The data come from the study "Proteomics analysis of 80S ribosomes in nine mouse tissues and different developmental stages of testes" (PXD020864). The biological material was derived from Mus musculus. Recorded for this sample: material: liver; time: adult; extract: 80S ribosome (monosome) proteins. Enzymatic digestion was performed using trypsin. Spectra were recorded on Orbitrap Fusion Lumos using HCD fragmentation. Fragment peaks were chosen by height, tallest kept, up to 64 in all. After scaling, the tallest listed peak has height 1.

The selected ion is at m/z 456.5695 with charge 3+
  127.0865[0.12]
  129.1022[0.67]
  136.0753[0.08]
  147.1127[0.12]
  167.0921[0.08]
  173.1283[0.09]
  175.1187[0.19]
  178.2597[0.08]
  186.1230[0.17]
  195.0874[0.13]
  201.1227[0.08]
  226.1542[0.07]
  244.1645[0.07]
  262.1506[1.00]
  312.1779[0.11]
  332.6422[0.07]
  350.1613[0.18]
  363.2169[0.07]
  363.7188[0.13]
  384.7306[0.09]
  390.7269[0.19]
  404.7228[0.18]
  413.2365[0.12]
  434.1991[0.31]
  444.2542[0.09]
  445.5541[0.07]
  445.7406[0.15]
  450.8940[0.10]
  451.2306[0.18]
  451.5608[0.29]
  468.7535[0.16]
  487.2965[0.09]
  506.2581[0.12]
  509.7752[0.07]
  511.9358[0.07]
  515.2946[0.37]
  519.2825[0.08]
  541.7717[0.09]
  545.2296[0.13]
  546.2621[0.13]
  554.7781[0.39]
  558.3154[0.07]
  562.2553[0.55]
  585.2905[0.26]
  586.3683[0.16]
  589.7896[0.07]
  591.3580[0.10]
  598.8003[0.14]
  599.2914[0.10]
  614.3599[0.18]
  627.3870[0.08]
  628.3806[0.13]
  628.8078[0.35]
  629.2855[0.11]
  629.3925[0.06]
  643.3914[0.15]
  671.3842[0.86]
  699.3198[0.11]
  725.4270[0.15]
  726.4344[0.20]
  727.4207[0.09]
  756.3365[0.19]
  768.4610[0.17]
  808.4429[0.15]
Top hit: K[+43.0058]C[+57.0215]GHTNNLRPK
Chance of being right: 0.25
Ion assignments: 129.1022 y1-H2O, 147.1127 y1, 195.0874 b3++, 226.1542 y2-H2O, 244.1645 y2, 413.2365 y7-NH3++, 450.8940 parent-NH3+++, 509.7752 y9-H2O++, 589.7896 y10-H2O++, 598.8003 y10++, 627.3870 y5